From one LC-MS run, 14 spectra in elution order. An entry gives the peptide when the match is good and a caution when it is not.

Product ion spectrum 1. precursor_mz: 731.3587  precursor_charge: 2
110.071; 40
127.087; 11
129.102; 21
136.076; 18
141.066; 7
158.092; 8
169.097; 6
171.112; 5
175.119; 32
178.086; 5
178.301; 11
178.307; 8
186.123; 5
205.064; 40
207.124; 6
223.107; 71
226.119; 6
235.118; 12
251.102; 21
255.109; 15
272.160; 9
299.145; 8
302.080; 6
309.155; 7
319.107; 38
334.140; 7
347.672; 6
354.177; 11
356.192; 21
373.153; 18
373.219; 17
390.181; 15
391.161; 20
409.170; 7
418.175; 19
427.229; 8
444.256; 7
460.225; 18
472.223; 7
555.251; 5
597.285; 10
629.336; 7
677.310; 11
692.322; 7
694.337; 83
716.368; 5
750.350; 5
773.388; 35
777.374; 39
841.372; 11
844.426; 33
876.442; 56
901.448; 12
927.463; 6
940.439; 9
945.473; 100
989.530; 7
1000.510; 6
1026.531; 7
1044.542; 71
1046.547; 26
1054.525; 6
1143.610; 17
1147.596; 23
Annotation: y1 (175.119), y3 (373.219), y4 (444.256), y6 (629.336), y7 (716.368), y8 (773.388), y9 (844.426), y10 (945.473), y11 (1044.542), y12 (1143.610), b2 (205.064), b3 (319.107), b4 (418.175), y1-17 (158.092), y3-17 (356.192), y4-17 (427.229), y10-18 (927.463), y11-18 (1026.531), b2-64 (141.066), b3-64 (255.109), b3-17 (302.080), b4-64 (354.177), a4 (390.181), internal AP (169.097), internal VTA (272.160)
Best candidate: M[Oxidation]GNVVTAGSGQAPTR, probability 0.99

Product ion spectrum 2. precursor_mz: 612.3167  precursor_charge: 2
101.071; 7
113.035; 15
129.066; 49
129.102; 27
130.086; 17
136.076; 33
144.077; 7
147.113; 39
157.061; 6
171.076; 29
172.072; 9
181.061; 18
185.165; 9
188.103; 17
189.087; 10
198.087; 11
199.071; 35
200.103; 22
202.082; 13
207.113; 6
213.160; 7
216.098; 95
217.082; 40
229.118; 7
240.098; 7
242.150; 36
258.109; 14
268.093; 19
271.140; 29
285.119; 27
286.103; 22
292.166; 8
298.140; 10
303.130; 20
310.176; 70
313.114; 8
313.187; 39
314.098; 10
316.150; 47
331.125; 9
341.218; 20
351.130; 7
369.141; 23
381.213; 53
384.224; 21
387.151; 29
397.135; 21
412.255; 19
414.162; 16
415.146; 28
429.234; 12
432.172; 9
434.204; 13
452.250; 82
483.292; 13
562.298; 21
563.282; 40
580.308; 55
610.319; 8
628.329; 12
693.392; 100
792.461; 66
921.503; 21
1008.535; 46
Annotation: y1 (147.113), y2 (310.176), y3 (381.213), y4 (452.250), y5 (580.308), y6 (693.392), y7 (792.461), y8 (921.503), y9 (1008.535), b2 (216.098), b3 (303.130), b4 (432.172), y1-18 (129.102), y1-17 (130.086), y2-18 (292.166), y5-17 (563.282), b2-18 (198.087), b2-17 (199.071), b3-18 (285.119), b3-17 (286.103), b4-18 (414.162), b4-17 (415.146), a2 (188.103), internal VI-28 (185.165), internal SE-28 (189.087), internal QA (200.103), internal NS (202.082), internal VI (213.160), internal SE (217.082), internal EV (229.118), internal IQ (242.150), internal QAA (271.140), internal SEV-18 (298.140), internal NSE-18 (313.114), internal IQA (313.187), internal SEV (316.150), internal NSE (331.125), internal VIQ (341.218), internal IQAA (384.224), internal VIQA (412.255), internal SEVI (429.234), internal QAAY (434.204), imm Q (101.071), imm Y (136.076)
Best candidate: TNSEVIQAAYK, probability 0.99

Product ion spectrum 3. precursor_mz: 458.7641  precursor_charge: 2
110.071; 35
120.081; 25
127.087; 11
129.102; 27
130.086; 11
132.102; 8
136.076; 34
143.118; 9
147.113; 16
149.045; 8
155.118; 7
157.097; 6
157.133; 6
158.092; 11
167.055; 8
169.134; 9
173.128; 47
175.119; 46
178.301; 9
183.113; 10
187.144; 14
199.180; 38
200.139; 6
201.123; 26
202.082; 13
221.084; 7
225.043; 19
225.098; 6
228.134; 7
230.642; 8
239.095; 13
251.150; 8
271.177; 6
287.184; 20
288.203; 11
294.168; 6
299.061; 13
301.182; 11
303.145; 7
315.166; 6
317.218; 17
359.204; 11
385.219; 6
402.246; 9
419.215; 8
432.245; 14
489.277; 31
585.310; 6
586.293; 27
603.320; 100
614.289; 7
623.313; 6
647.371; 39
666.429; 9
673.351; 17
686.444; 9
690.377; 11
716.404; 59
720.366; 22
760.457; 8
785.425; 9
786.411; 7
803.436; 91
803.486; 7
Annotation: y1 (175.119), y2 (288.203), y3 (402.246), y4 (489.277), y5 (603.320), y6 (716.404), y7 (803.436), b2 (201.123), y1-17 (158.092), y2-17 (271.177), y3-17 (385.219), y5-18 (585.310), y5-17 (586.293), y7-18 (785.425), y7-17 (786.411), b2-18 (183.113), a2 (173.128), internal IN-28 (200.139), internal NS (202.082), internal IN (228.134), internal SIN (315.166)
Best candidate: LSINSNLR, probability 0.99

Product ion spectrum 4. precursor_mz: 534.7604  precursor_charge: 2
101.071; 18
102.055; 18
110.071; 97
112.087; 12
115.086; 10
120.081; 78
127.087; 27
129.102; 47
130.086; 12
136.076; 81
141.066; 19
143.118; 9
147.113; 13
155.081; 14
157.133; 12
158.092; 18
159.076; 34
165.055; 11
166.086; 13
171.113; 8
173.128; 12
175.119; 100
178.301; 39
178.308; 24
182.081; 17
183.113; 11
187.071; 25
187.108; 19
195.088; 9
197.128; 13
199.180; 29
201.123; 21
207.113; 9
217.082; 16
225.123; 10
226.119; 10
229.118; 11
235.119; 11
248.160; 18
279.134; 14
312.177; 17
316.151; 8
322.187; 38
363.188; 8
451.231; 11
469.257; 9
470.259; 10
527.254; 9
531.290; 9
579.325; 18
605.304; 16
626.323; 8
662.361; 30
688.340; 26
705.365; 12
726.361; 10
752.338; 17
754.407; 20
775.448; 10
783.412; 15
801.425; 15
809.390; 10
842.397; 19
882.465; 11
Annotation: none made
Best candidate: none found

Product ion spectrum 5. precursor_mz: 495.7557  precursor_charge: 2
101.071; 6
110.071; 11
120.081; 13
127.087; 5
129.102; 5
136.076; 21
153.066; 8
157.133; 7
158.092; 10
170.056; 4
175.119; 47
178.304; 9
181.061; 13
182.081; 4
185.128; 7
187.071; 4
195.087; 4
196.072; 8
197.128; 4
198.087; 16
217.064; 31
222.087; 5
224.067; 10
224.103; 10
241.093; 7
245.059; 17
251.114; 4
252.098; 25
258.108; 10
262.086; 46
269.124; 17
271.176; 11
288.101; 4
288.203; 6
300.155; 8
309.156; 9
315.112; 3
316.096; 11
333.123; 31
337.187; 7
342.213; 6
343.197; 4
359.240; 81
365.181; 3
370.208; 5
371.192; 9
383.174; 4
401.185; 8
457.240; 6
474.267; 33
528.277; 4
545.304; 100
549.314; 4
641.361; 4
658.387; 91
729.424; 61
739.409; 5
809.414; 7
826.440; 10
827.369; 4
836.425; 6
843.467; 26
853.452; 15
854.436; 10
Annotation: y1 (175.119), y2 (288.203), y3 (359.240), y4 (474.267), y5 (545.304), y6 (658.387), y7 (729.424), y8 (843.467), b2 (262.086), b3 (333.123), y1-17 (158.092), y2-17 (271.176), y3-17 (342.213), y4-17 (457.240), y5-17 (528.277), y6-17 (641.361), y8-17 (826.440), b2-64 (198.087), b2-17 (245.059), b3-64 (269.124), b3-18 (315.112), b3-17 (316.096), internal AL-28 (157.133), internal AL (185.128), internal AD (187.071), internal ADA (258.108), internal LAD (300.155), internal NALA (370.208), internal ALAD (371.192)
Best candidate: M[Oxidation]NALADALR, probability 0.99

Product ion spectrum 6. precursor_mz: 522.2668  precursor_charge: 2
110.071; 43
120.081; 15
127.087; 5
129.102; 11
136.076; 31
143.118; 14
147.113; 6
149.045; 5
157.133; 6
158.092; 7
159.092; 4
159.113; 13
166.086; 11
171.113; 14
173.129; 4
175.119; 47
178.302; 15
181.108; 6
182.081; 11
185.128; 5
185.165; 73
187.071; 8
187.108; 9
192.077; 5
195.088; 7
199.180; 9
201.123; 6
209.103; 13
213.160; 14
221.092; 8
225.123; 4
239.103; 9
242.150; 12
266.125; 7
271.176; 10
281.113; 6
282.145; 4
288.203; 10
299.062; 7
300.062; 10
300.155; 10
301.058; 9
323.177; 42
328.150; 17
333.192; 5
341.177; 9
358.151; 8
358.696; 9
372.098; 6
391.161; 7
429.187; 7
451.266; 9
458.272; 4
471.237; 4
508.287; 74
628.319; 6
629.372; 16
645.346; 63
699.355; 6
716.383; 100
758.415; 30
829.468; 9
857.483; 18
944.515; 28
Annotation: y1 (175.119), y2 (288.203), y3 (451.266), y4 (508.287), y5 (645.346), y5^2 (323.177), y6 (716.383), y6^2 (358.696), y7 (829.468), b3 (328.150), y1-17 (158.092), y2-17 (271.176), y5-17 (628.319), y6-17 (699.355), a2 (187.071), a3 (300.155), internal AI-28 (157.133), internal AH-28 (181.108), internal AI (185.128), internal HG (195.088), internal AH (209.103), internal GY (221.092), internal AHG (266.125), internal HGY (358.151), internal AHGY (429.187), internal HGYI (471.237), imm H (110.071), imm Y (136.076)
Best candidate: [Formyl]-DAIAHGYIR, probability 0.90

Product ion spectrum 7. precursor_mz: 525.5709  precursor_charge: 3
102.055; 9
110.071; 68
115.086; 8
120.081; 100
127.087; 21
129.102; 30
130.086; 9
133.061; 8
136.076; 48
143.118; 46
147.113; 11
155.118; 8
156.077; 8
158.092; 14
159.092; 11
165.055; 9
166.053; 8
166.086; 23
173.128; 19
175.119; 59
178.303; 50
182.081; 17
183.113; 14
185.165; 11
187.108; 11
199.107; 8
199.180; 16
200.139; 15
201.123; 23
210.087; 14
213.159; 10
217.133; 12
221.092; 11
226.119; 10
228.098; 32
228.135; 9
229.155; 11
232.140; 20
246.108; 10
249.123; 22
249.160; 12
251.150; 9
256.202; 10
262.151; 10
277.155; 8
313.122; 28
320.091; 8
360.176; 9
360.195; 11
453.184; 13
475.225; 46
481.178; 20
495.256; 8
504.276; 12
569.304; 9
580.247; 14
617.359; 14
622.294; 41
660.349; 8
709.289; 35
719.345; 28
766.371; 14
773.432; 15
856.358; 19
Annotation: y1 (175.119), y2 (232.140), y4 (475.225), y5 (622.294), y6 (719.345), y6^2 (360.176), b4 (481.178), b5 (580.247), b6 (709.289), b7 (856.358), y1-17 (158.092), a4 (453.184), imm E (102.055), imm H (110.071), imm F (120.081)
Best candidate: DNNHVEFPFNEGR, probability 0.99

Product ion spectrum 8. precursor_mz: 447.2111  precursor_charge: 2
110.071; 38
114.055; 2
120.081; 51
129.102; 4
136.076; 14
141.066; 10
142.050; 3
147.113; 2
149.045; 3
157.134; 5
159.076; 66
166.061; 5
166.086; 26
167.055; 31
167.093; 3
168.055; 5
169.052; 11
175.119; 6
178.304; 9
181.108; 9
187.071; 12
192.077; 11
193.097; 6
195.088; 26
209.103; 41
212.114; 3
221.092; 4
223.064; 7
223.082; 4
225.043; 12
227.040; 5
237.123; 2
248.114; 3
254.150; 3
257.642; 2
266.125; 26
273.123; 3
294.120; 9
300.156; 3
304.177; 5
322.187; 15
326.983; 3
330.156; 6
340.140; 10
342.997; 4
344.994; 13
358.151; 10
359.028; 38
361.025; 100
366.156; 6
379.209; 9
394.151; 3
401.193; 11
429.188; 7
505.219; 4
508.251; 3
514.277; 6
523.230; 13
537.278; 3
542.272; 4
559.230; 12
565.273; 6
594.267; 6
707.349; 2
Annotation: y1 (166.086), y4 (523.230), y5 (594.267), y6 (707.349), b2 (187.071), b3 (300.156), b5 (508.251), b6 (565.273), y4-18 (505.219), a2 (159.076), a6 (537.278), internal AHG (266.125), internal IAH (322.187), internal HGY (358.151), internal IAHG (379.209), internal AHGY (429.188), imm H (110.071), imm F (120.081), imm Y (136.076)
Best candidate: DAIAHGYF, probability 0.85 or another sequence or form, probability 0.15

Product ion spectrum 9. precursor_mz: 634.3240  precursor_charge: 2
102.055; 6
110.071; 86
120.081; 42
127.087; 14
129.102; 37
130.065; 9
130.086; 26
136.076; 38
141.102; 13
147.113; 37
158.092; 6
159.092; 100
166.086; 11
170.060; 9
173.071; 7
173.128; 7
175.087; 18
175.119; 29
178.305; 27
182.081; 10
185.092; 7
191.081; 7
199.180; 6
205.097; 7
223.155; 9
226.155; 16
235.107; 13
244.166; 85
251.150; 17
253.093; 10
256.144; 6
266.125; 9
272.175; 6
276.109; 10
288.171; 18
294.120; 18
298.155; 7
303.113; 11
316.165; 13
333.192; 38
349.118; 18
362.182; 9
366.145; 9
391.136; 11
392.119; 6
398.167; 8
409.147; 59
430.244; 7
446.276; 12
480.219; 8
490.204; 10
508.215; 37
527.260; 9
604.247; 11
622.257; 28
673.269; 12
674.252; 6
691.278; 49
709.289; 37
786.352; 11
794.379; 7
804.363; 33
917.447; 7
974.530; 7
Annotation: y1 (147.113), y2 (333.192), y3 (446.276), y8 (974.530), b2 (294.120), b3 (409.147), b4 (508.215), b5 (622.257), b6 (709.289), y1-18 (129.102), y1-17 (130.086), y2-17 (316.165), b2-18 (276.109), b3-18 (391.136), b3-17 (392.119), b4-18 (490.204), b5-18 (604.247), b6-18 (691.278), b7-18 (804.363), b8-18 (917.447), a2 (266.125), a4 (480.219), internal HD (253.093), imm H (110.071), imm W (159.092)
Best candidate: [Formyl]-QHDVNSILWK, probability 0.90

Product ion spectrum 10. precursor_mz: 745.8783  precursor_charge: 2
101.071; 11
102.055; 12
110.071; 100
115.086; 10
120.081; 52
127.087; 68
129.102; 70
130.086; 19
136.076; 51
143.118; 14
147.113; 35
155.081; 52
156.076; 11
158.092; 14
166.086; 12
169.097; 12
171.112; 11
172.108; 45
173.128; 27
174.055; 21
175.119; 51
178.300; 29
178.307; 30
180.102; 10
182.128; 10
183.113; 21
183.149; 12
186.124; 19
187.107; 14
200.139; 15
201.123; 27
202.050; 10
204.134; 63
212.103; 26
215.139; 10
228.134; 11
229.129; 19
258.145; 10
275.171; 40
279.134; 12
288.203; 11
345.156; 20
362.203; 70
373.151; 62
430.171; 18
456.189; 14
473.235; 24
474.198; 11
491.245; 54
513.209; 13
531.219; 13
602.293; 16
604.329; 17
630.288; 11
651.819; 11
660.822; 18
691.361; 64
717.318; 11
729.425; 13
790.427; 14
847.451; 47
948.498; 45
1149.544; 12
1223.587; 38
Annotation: y1 (147.113), y2 (204.134), y3 (275.171), y4 (362.203), y5 (491.245), y6 (604.329), y7 (691.361), y8 (790.427), y9 (847.451), y10 (948.498), y12 (1223.587), y13^2 (660.822), b2 (171.112), y1-18 (129.102), y1-17 (130.086), y2-18 (186.124), y2-17 (187.107), y3-17 (258.145), y5-18 (473.235), y11-17 (1149.544), y13-18^2 (651.819), a2 (143.118), internal GPG (212.103), internal PGW[Dioxidation] (373.151), internal GPGW[Dioxidation] (430.171), internal PGW[Dioxidation]T (474.198), internal PGW[Dioxidation]TG (531.219), internal PGW[Dioxidation]TGV (630.288), imm E (102.055)
Best candidate: LGPGW[Dioxidation]TGVSIESAGK, probability 0.90

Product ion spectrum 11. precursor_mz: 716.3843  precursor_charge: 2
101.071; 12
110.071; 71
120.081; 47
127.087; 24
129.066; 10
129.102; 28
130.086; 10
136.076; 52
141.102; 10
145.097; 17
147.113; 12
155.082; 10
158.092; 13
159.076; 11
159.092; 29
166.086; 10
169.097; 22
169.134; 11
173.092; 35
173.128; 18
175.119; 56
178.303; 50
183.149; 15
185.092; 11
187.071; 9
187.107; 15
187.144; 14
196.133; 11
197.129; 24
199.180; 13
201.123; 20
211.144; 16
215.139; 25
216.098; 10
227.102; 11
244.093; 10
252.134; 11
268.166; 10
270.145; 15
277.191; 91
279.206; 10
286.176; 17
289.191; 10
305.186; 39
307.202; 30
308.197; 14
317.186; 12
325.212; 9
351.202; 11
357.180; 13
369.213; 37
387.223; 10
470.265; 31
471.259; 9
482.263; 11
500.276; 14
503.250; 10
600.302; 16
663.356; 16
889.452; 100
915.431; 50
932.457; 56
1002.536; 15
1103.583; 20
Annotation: y1 (175.119), y7 (932.457), b2 (173.092), b3 (286.176), b4 (387.223), y1-17 (158.092), y7-17 (915.431), b2-18 (155.082), b3-18 (268.166), b4-18 (369.213), a2 (145.097), imm W (159.092)
Best candidate: TAITIPEK[Carbamyl]SWSR, probability 0.30 or another sequence or form, probability 0.70

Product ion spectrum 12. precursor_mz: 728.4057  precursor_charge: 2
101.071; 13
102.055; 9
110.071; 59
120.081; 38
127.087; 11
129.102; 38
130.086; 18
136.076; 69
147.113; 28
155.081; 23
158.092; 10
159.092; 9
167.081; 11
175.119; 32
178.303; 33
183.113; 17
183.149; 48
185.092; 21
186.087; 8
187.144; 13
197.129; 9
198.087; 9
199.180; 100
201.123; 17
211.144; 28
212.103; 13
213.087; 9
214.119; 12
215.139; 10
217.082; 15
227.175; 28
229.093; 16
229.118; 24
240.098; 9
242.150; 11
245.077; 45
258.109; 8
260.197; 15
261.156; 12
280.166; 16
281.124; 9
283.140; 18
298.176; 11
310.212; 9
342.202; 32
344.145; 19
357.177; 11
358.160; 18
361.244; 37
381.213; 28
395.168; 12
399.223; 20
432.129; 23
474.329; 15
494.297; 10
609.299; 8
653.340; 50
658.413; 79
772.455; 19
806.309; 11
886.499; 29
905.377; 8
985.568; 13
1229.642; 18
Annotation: y1 (147.113), y2 (260.197), y3 (361.244), y4 (474.329), y6 (658.413), y7 (772.455), y8 (886.499), y9 (985.568), y11 (1229.642), b2 (227.175), b3 (342.202), y1-18 (129.102), y1-17 (130.086), a2 (199.180), internal PSI-18 (280.166), internal PSI (298.176), internal DEV (344.145), internal LDE (358.160), internal PSIT (399.223), imm E (102.055)
Best candidate: LLDEVNNPSITLK, probability 0.99

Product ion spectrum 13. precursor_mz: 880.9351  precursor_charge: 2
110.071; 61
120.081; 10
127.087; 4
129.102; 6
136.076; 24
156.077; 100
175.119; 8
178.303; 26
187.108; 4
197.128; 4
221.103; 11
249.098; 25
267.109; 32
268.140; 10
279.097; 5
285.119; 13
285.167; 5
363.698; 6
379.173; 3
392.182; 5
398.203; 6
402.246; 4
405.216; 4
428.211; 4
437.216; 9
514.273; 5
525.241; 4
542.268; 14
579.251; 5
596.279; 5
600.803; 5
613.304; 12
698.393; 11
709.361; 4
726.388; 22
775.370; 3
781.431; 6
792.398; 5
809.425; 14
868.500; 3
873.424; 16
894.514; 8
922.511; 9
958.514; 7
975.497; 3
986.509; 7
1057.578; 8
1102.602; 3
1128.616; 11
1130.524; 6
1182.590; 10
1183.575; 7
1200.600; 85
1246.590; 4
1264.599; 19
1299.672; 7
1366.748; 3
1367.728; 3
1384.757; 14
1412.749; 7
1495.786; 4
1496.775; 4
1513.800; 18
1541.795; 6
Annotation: y1 (156.077), y2 (285.119), y3 (398.203), y6 (775.370), b2 (285.167), b4 (542.268), b5 (613.304), b6 (726.388), b7 (873.424), b7^2 (437.216), b8 (986.509), b10 (1264.599), y2-18 (267.109), b2-17 (268.140), b4-17 (525.241), b5-17 (596.279), b6-17 (709.361), b7-64 (809.425), b7-18^2 (428.211), b8-64 (922.511), b10-64 (1200.600), b10-18 (1246.590), b11-64 (1299.672), b12-64 (1412.749), b13-64 (1541.795), a4 (514.273), a6 (698.393), a8 (958.514), internal YD (279.097), internal LYD (392.182), imm H (110.071), imm Y (136.076)
Best candidate: QRQEALM[Oxidation]LYDVLEH, probability 0.99

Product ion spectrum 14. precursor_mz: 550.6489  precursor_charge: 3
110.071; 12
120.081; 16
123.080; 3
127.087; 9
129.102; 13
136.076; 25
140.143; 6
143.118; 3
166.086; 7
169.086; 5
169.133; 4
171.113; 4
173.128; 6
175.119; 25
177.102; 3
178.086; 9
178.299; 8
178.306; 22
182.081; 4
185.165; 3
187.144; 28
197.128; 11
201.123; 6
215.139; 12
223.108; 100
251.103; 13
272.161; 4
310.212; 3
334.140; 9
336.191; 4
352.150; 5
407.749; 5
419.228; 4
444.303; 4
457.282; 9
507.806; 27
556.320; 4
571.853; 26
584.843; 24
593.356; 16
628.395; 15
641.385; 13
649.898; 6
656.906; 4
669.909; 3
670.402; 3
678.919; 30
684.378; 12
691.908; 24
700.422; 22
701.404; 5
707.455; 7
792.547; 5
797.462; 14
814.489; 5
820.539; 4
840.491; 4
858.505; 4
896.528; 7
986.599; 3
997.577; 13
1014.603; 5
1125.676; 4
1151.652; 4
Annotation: y1 (175.119), y3 (444.303), y5 (701.404), y6 (814.489), y6^2 (407.749), y7^2 (457.282), y8 (1014.603), y8^2 (507.806), y9^2 (593.356), y10^2 (649.898), y11^2 (700.422), b2 (251.103), b3 (352.150), y4-17 (556.320), y5-17 (684.378), y6-17 (797.462), y7-17 (896.528), y8-17 (997.577), y9-17^2 (584.843), y10-17^2 (641.385), y11-17^2 (691.908), b3-18 (334.140), a2 (223.108), internal TV-28 (173.128), internal TI-28 (187.144), internal TI-18 (197.128), internal TV (201.123), internal TI (215.139), imm Y (136.076)
Best candidate: SYTIK[Carbamyl]TVLQELRR, probability 0.85 or another sequence or form, probability 0.15

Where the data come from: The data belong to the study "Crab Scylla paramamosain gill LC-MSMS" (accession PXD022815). The sample under study is from Scylla paramamosain. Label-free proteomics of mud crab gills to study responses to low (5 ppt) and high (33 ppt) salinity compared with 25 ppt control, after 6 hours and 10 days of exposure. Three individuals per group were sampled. Digestion enzyme: trypsin. Mass spectrometer Orbitrap Fusion Lumos, fragmentation HCD.